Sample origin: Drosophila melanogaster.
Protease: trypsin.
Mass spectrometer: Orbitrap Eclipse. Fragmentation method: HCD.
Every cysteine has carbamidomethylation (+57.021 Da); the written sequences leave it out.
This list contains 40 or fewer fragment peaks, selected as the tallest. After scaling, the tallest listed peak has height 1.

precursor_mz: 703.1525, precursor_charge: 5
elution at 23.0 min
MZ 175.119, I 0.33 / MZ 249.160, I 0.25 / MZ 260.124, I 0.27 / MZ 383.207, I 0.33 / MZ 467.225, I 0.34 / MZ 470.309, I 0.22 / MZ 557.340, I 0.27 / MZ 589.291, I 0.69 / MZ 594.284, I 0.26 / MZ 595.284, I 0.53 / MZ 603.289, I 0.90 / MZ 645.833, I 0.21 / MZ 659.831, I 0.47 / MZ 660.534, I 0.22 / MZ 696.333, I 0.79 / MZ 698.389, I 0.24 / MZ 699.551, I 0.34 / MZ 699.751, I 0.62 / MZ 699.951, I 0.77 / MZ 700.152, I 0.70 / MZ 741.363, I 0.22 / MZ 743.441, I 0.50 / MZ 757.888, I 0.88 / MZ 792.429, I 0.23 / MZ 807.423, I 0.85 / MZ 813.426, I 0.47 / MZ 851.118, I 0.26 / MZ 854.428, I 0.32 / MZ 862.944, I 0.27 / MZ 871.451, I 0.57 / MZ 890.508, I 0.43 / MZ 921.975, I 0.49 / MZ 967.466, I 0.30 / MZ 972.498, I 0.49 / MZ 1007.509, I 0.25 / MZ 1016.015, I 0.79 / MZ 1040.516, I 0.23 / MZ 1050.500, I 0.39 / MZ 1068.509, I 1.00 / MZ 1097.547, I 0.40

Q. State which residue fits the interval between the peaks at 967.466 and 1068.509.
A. The gap amounts to 101.043; the matching residue is threonine (T) at residue mass 101.048.

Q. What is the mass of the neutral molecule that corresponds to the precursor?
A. Take the m/z, subtract 1.00728, multiply what remains by 5, and you get 3510.726 Da.

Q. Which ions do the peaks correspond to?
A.
- 175.119: y1
- 467.225: y3
- 594.284: b10-18^2
- 595.284: y4
- 603.289: b10^2
- 659.831: b11^2
- 696.333: y5
- 699.551: p-18^5
- 699.751: p-17^5
- 699.951: p-17^5 M+1
- 700.152: p-17^5 M+2
- 741.363: b12^2
- 757.888: y12^2
- 807.423: y13^2
- 862.944: y14-17^2
- 871.451: y14^2
- 921.975: y15^2
- 967.466: b8
- 972.498: y16^2
- 1007.509: y25^3
- 1016.015: y17^2
- 1040.516: a9
- 1050.500: b9-18
- 1068.509: b9
- 1097.547: y18^2

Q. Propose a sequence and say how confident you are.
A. VDYNRVGYTHLYSTTQVSVRPLEHTQYER
Confidence: 99%
Another precursor seems to contribute: TGTITTFKDAHNMKVM[Oxidation]KFSVSPVVR [z=4] - b3 260.124, y4 470.309, y5 557.340, y7 743.441, y8 890.508